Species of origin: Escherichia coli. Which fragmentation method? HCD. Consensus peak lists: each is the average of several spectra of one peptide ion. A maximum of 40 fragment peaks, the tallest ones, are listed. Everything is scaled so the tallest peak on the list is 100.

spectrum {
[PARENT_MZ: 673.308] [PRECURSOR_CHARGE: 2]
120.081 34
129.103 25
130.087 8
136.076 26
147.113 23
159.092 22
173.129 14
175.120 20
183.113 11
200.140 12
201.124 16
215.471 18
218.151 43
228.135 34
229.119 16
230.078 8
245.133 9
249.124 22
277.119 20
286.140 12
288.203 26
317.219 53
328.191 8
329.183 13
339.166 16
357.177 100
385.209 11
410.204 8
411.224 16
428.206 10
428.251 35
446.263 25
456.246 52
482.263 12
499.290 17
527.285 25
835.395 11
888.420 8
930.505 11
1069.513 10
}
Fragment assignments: 120.081 -> imm F; 136.076 -> imm Y; 175.120 -> y1+; 249.124 -> a2+; 277.119 -> b2+; 288.203 -> y2+; 835.395 -> y7+; 888.420 -> y8-H2O+
Sequences that fit:
  FEYASMVDDIR (prob. 0.90)
Chemical formula: C59H88N14O20S | Theoretical neutral mass: 1344.6020 Da | Share of listed intensity explained: 19% | Order taken from the database: F1-E2, Y3-A4, S5-D9